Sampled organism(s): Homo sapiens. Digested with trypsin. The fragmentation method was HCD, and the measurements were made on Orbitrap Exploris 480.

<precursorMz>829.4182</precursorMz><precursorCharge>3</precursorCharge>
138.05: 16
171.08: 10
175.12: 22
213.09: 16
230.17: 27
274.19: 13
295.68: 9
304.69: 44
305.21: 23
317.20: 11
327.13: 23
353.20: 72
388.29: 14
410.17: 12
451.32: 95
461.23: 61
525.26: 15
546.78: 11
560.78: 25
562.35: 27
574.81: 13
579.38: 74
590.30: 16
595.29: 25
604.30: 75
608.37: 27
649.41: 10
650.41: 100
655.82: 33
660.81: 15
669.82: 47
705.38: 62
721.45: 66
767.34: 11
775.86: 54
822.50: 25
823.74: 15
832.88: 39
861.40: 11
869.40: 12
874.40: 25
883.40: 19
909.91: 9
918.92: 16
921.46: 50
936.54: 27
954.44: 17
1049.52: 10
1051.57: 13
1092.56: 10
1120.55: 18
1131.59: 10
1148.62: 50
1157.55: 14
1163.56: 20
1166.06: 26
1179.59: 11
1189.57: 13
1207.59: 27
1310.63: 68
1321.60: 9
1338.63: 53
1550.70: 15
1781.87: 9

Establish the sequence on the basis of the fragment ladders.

The 3+ precursor at m/z 829.4182 corresponds to a neutral mass of 2485.233 Da.

y series (read from the C-terminus; start 19.018, water plus a proton):
y1 451.32: +432.30 = K(+304.21)
y2 579.38: +128.06 = Q
y3 650.41: +71.03 = A
y4 721.45: +71.04 = A
y5 822.50: +101.05 = T
y6 936.54: +114.04 = N
y7 1051.57: +115.03 = D
y8 1148.62: +97.05 = P
y(n) 1781.87: +633.25 = residues not identified by this step
The whole peptide (MH+) lies 704.37 above the last y ion, matching residues not identified by this step

b fragments, read from the N-terminus, starting with one proton (1.007):
b(n) 705.38: +704.37 = residues not identified by this step
b(n) 921.46: +216.08 = perhaps D + T, or E + S (order unknown)
b(n) 1049.52: +128.06 = Q
b(n) 1120.55: +71.03 = A
b(n) 1207.59: +87.04 = S
b(n) 1338.63: +131.04 = M
b(n) 1550.70: +212.07 = perhaps D + P (order unknown)

Reading, N- to C-terminus: [gap 704.37][gap 216.08]QASMPDNTAAQK(tmtpro) (unresolved stretches are given as masses).

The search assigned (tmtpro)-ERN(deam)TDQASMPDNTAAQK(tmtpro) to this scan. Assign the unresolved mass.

704.37: (tmtpro)-ERN(deam), 704.378 by calculation
216.08: TD, 216.075 by calculation
Its calculated mass is 2485.236 Da, and the precursor gives 2485.233.

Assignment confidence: 98%
Matched peaks: 213.09 (internal PD), 295.68 (b2^2), 305.21 (cleaved tag), 327.13 (internal PDN), 353.20 (b3^2), 451.32 (y1), 461.23 (b5^2), 525.26 (b6^2), 560.78 (b7^2), 562.35 (y2-17), 574.81 (y8^2), 579.38 (y2), 595.29 (b8-18^2), 604.30 (b8^2), 650.41 (y3), 660.81 (b9-18^2), 669.82 (b9^2), 705.38 (b3), 721.45 (y4), 767.34 (b11-17^2), 775.86 (b11^2), 822.50 (y5), 823.74 (parent-17^3), 832.88 (b12^2), 874.40 (b13-18^2), 883.40 (b13^2), 909.91 (b14-18^2), 918.92 (b14^2), 921.46 (b5), 936.54 (y6), 954.44 (b15^2), 1049.52 (b6), 1051.57 (y7), 1092.56 (a7), 1120.55 (b7), 1131.59 (y8-17), 1148.62 (y8), 1179.59 (a8), 1189.57 (b8-18), 1207.59 (b8), 1310.63 (a9), 1321.60 (b9-17), 1338.63 (b9), 1550.70 (b11), 1781.87 (y14)